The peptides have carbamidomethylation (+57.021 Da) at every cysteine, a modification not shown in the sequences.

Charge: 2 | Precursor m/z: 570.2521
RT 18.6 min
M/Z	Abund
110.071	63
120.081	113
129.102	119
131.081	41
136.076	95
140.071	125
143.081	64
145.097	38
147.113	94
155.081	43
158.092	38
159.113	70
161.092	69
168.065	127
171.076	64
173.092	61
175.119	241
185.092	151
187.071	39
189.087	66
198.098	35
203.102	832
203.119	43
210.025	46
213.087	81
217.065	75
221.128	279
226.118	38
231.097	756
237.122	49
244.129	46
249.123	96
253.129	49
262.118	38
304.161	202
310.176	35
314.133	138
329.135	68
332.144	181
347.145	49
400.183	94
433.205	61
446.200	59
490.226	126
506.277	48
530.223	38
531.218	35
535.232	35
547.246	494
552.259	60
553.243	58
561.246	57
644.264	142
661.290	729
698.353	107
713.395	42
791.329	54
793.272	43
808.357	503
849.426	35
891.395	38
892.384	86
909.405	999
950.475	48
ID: TETFNGGEER [99%]
Chemical formula: C46H70N14O20 | Monoisotopic mass: 1138.4891 Da | Precursor mass error: +0.5 ppm | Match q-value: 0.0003 | Protein: Cytochrome b-c1 complex subunit 2, mitochondrial (A0A0F7SJD9) | Location: 242-251 | Precursor neutral mass: 1138.490 Da
Peaks accounted for:
175.12 y1
304.16 y2
433.21 y3
490.23 y4
547.25 y5
661.29 y6
808.36 y7
909.41 y8
231.10 b2
332.14 b3
158.09 y1-17
530.22 y5-17
644.26 y6-17
791.33 y7-17
891.40 y8-18
892.38 y8-17
446.20 y8-18^2+
213.09 b2-18
314.13 b3-18
203.10 a2
561.25 precursor-18^2+
187.07 int(GE)
221.13 int(TF-28)
249.12 int(TF)
262.12 int(FN)
120.08 F immonium

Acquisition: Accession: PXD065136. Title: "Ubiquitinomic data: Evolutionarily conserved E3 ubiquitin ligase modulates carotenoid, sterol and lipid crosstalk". Sample: Phaffia rhodozyma. Proteins were extracted from 12 h cultures in urea buffer, alkylated with iodoacetamide, digested with trypsin and desalted on C18. K-ε-GG peptides were enriched by antibody. Analysis used nanoLC C18 on a Q Exactive HF-X in positive mode, DDA top20 with HCD. The digesting enzyme was trypsin. These are HCD spectra acquired on Q Exactive HF-X.